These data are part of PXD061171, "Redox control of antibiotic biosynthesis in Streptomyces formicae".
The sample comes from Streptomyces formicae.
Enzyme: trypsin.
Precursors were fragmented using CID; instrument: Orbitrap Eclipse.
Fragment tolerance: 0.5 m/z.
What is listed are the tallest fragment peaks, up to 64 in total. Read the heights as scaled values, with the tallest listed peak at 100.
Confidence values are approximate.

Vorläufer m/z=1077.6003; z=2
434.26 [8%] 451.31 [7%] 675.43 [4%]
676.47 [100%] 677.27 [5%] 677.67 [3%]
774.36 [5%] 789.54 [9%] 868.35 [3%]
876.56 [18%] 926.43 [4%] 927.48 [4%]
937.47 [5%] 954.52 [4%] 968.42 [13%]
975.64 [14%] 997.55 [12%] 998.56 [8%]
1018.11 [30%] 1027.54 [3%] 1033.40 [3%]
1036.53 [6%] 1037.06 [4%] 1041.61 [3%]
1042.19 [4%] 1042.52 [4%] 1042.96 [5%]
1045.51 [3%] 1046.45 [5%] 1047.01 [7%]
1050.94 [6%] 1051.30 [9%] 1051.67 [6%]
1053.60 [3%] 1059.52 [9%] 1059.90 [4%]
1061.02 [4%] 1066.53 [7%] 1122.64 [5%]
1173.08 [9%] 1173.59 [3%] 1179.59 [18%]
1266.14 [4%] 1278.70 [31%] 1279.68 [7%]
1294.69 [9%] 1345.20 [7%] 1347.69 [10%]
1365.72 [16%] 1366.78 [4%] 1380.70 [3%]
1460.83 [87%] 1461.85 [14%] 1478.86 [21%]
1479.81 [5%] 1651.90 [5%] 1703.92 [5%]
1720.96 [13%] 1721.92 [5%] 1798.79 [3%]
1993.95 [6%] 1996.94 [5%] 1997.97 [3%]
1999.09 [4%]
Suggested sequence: (+304.21)-EPNEYEIVSIPGAK(+304.21)
Reliability: 0.99
Modified residues: a TMTpro tag on the N-terminus and a TMTpro tag on K14
Theoretical neutral mass: 2153.1865 Da
Error: -0.2 ppm
Explained intensity: 63%
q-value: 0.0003
Protein match: Probable adenylyltransferase/sulfurtransferase MoeZ (KY5_5290, A0A291QFH4)
Organism: Streptomyces formicae
Residues the ladder does not order: P2-E4, P11-A13
Peak identities: y1 at 451.31, y4 at 676.47, y5 at 789.54, y6 at 876.56, y7 at 975.64, y10 at 1380.70, y13 at 1720.96, b1 at 434.26, b4 at 774.36, b5 at 937.47, b6 at 1066.53, b7 at 1179.59, b8 at 1278.70, b9 at 1365.72, b10 at 1478.86, b9-18 at 1347.69, b10-18 at 1460.83, y4 isotope at 677.27, b8 isotope at 1279.68, b9 isotope at 1366.78, b10-18 isotope at 1461.85, b10 isotope at 1479.81, y13 isotope at 1721.92